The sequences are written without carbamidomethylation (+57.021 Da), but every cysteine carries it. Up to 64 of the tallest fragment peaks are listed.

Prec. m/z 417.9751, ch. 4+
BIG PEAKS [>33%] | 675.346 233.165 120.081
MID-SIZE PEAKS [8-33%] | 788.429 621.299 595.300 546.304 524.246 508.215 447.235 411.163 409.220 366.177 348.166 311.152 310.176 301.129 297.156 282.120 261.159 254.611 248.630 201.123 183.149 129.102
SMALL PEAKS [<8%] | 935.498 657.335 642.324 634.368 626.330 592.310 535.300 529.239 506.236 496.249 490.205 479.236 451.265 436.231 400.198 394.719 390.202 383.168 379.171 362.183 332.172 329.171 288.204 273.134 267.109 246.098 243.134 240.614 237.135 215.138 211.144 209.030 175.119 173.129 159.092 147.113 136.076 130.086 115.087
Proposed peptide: GSHELPIFLEVHYK (0.99)
Mods: none; Mass error: +2.5 ppm; Bonds covered: 11 of 13
Fragment annotation: 147.113 (y1), 310.176 (y2), 447.235 (y3), 546.304 (y4), 675.346 (y5), 788.429 (y6), 394.719 (y6^2+), 935.498 (y7), 282.120 (b3), 411.163 (b4), 524.246 (b5), 621.299 (b6), 311.152 (b6^2+), 129.102 (y1-18), 130.086 (y1-17), 657.335 (y5-18), 329.171 (y5-18^2+), 506.236 (b5-18), 383.168 (a4), 496.249 (a5), 183.149 (int. LP-28), 211.144 (int. LP), 215.138 (int. EL-28), 233.165 (int. IF-28), 237.135 (int. VH), 243.134 (int. EL), 261.159 (int. IF), 267.109 (int. HE), 273.134 (int. HY-28), 301.129 (int. HY), 348.166 (int. EVH-18), 366.177 (int. EVH), 390.202 (int. FLE), 400.198 (int. VHY), 529.239 (int. EVHY), 120.081 (immonium F), 136.076 (immonium Y)

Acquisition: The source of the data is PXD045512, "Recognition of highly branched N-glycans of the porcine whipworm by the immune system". The sample material stems from Trichuris suis. The protease here was trypsin. Spectra were acquired on Q Exactive.